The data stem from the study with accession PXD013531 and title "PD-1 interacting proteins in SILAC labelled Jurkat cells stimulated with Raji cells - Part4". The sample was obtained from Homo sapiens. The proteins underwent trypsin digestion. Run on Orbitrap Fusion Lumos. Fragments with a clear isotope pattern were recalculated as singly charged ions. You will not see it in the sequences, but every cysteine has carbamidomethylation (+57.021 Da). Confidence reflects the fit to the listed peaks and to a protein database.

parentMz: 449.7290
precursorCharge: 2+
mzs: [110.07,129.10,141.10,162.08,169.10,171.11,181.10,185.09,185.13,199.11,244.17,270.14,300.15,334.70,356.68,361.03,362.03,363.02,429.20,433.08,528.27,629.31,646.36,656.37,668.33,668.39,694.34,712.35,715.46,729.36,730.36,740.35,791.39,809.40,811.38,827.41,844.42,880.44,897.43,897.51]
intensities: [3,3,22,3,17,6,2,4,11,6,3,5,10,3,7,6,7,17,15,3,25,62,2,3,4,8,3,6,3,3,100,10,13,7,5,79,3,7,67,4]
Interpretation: APTTVEDR(+10), 99%
PTMs: a heavy SILAC label on R8 | Elemental formula: C30[13C]6H61N7[15N]4O15 | Explained intensity: 67% | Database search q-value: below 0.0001 | Protein match: Golgi reassembly-stacking protein 2 (GORASP2, Q9H8Y8) | Position in protein: 421-428 | Residues the ladder does not order: none
Fragment ions:
y6+	730.36
y7+	827.41
y5+	629.31
y4+	528.27
a2+	141.10
b2+	169.10
y3+	429.20
y1+	185.13
y2+	300.15
y7-H2O+	809.40
y6-H2O++	356.68
internal PT	199.11
y6-H2O+	712.35
internal PT-CO	171.11
b3+	270.14
internal PT-H2O	181.10